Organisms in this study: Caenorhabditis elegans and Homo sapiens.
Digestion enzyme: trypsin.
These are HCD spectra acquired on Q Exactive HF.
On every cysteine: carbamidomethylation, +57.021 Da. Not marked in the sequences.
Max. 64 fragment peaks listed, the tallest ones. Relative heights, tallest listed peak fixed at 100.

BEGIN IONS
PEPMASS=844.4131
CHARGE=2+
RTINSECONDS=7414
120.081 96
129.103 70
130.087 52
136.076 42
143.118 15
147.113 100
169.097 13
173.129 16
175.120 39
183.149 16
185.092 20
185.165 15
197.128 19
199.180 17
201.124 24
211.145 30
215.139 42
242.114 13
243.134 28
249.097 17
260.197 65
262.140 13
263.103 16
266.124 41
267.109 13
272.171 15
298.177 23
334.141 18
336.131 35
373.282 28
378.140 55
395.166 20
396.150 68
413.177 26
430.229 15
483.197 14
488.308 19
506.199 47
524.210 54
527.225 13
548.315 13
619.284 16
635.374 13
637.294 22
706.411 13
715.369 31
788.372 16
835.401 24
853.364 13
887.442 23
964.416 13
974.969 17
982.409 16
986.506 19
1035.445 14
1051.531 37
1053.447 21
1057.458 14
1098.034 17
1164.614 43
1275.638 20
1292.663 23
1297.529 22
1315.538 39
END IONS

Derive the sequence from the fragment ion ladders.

The precursor ion at m/z 844.4131 carries charge 2+, so its neutral mass is 1686.812 Da.

Reading from the C-terminal end, the y series starts at water plus a proton (19.018):
y1 147.113: +128.095 = K
y2 260.197: +113.084 = L/I
y3 373.282: +113.085 = L/I
y4 488.308: +115.026 = D
y5 635.374: +147.066 = F
y6 706.411: +71.037 = A
y ion 1051.531: +345.120 = a gap, not read here
y ion 1164.614: +113.083 = L/I
y ion 1292.663: +128.049 = Q
Step from the final y ion to the whole peptide (MH+): 395.16 = a gap, not read here

b series, N-terminal residue first, counted from a proton (1.007):
b ion 396.150: +395.143 = a gap, not read here
b ion 524.210: +128.060 = Q
b ion 637.294: +113.084 = L/I
b ion 853.364: +216.070 = tentatively D + T, or E + S, order unknown
b ion 982.409: +129.045 = E
b ion 1053.447: +71.038 = A
b ion 1315.538: +262.091 = tentatively D + F, or M + M, order unknown
Last b ion to MH+ minus water: 354.27 = a gap, not read here

Putting the steps together: <gap 395.143>QL<gap 216.070>EAFDLLK. This is not a full sequence. Each L may be isoleucine.

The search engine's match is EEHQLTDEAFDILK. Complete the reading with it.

395.143 Da is EEH, whose residues add up to 395.144.
216.070 Da is TD, whose residues add up to 216.075.
The peptide's calculated mass is 1686.810 Da.

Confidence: confident
Marked peaks: F immonium (120.081), y1-H2O (129.103), y1-NH3 (130.087), y1 (147.113), int. LT-H2O (197.128), int. LT (215.139), int. EH-H2O (249.097), y2 (260.197), int. FD (263.103), int. HQ (266.124), int. EH (267.109), int. AFD (334.141), y3 (373.282), b3-H2O (378.140), int. EHQ (395.166), b3 (396.150), b8-NH3^2 (483.197), y4 (488.308), b4-H2O (506.199), b4 (524.210), b9^2 (527.225), b5-H2O (619.284), y5 (635.374), b5 (637.294), y6 (706.411), y12^2 (715.369), parent-H2O^2 (835.401), b7 (853.364), b8 (982.409), b9-H2O (1035.445), y9 (1051.531), b9 (1053.447), y10 (1164.614), y11-NH3 (1275.638), y11 (1292.663), b11-H2O (1297.529), b11 (1315.538)